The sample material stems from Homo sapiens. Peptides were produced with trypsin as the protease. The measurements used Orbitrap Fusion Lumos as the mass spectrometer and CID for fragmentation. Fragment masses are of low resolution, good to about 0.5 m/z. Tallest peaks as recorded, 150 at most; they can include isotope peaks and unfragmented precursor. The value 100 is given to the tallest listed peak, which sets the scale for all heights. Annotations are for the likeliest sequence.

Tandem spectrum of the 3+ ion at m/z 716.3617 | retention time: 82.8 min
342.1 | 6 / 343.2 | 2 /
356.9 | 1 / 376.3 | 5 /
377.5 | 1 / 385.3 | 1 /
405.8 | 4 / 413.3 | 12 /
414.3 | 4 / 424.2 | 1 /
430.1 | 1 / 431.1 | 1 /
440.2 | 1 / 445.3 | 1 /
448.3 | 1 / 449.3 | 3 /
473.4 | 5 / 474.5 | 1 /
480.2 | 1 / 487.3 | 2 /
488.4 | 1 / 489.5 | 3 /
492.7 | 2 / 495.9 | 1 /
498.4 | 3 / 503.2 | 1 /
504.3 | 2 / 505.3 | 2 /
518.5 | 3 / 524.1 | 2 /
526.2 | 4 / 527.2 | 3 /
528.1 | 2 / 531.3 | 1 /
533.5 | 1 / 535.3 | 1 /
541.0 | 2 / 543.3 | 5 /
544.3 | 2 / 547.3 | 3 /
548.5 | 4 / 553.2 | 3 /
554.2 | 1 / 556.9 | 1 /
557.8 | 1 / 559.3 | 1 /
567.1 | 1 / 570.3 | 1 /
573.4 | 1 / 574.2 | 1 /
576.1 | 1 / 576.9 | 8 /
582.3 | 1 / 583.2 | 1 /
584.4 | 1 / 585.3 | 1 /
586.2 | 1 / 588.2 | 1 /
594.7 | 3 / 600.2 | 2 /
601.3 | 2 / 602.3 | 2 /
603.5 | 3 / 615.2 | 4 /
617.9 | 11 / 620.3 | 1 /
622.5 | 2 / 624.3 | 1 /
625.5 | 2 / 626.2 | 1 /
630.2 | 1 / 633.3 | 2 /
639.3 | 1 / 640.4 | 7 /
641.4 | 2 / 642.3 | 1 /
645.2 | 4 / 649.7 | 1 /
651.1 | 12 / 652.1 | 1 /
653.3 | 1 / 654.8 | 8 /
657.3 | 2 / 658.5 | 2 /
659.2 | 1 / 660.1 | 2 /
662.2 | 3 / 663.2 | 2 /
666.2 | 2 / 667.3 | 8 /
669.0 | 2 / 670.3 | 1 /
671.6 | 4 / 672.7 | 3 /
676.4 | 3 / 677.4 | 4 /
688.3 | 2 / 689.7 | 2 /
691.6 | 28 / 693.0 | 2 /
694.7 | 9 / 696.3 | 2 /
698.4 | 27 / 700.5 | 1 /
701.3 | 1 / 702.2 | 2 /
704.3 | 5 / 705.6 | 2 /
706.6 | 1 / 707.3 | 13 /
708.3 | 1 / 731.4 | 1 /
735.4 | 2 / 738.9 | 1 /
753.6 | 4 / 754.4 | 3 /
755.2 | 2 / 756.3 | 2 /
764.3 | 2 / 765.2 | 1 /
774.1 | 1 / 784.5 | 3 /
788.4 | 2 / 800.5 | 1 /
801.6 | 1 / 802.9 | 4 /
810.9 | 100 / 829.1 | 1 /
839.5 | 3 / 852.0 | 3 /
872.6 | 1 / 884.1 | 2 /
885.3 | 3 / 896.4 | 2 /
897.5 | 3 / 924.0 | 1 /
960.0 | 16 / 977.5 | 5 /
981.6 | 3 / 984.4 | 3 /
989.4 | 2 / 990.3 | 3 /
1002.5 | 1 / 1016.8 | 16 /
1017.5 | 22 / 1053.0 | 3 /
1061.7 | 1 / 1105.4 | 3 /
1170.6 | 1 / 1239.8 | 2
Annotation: 376.3 y1, 377.5 y1 isotope, 543.3 y2, 784.5 b6, 839.5 y14-H3PO4 2+, 897.5 b7, 977.5 y6
Top candidate: [+229.1629]-AASDPLLSSVS[+79.9663]PAVS[+79.9663]K[+229.1629]
Estimated confidence: 0.80
Not ruled out: [+229.1629]-AASDPLLSS[+79.9663]VSPAVS[+79.9663]K[+229.1629] (0.05)